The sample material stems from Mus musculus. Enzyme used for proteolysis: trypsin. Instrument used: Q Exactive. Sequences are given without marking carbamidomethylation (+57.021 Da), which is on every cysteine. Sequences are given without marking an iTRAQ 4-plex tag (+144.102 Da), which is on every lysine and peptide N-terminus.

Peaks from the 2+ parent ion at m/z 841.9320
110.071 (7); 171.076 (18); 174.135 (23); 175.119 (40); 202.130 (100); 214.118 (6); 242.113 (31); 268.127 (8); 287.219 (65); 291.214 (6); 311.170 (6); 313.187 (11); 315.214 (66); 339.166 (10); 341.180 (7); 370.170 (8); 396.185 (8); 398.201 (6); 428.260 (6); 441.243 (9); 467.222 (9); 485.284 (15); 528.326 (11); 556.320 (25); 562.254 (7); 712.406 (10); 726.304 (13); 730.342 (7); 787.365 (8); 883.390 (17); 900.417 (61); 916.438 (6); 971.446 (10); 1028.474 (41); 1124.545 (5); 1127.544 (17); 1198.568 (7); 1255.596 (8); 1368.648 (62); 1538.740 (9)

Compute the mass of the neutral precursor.
1681.849 Da, i.e. (m/z − 1.00728) × 2.

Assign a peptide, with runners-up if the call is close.
1) GIP[+15.9949]GAVGAP[+15.9949]GPAGASGDR [0.90]

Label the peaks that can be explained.
- y1, 175.119
- y6, 562.254
- y8, 730.342
- y9, 787.365
- y10, 900.417
- y11, 971.446
- y12, 1028.474
- y13, 1127.544
- y14, 1198.568
- y15, 1255.596
- y16, 1368.648
- b1, 202.130
- b2, 315.214
- b3, 428.260
- b4, 485.284
- b5, 556.320
- b7, 712.406
- y10-NH3, 883.390
- a1, 174.135
- a2, 287.219
- a5, 528.326
- int P[+15.9949]G, 171.076
- int P[+15.9949]GA, 242.113
- int P[+15.9949]GP, 268.127
- int AP[+15.9949]GP, 339.166
- int P[+15.9949]GAV, 341.180
- int P[+15.9949]GPAG, 396.185
- int P[+15.9949]GAVG, 398.201
- int P[+15.9949]GPAGA, 467.222

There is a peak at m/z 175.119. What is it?
Ion y1 is the peak at m/z 175.119: the last residue (R), charge 1+.

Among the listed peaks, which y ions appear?
y1, y6, y8, y9, y10, y11, y12, y13, y14, y15 and y16.

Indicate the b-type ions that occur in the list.
b1, b2, b3, b4, b5 and b7.

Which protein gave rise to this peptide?
Collagen alpha-2(I) chain (Col1a2, Q01149), residues 682 to 699.